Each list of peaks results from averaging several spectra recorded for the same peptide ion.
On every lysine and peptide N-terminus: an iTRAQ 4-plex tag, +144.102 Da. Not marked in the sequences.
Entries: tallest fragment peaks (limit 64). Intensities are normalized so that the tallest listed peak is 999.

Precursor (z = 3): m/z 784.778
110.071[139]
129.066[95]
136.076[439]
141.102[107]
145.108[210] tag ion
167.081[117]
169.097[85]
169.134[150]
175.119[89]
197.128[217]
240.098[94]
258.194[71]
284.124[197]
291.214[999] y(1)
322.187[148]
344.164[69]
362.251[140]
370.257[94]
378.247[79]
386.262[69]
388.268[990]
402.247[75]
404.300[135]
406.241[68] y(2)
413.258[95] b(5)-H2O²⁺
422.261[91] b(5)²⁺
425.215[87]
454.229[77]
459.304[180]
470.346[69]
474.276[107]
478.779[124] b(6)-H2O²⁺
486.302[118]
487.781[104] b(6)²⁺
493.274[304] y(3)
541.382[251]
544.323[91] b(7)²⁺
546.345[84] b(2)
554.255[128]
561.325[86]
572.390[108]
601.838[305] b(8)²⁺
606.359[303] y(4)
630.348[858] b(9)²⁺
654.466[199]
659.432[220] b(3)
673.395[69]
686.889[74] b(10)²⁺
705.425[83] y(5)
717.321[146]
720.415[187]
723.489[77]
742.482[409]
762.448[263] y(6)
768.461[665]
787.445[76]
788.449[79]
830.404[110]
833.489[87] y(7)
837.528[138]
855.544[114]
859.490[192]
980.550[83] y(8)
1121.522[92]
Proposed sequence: EKIPSMLDGIFAGVISDK
Confidence: 0.99
Mods: only the fixed ones; Matched intensity: 38%; Order taken from the database: E1-K2, P4-S5

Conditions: Organism(s): Plasmodium falciparum. The data were collected using HCD fragmentation.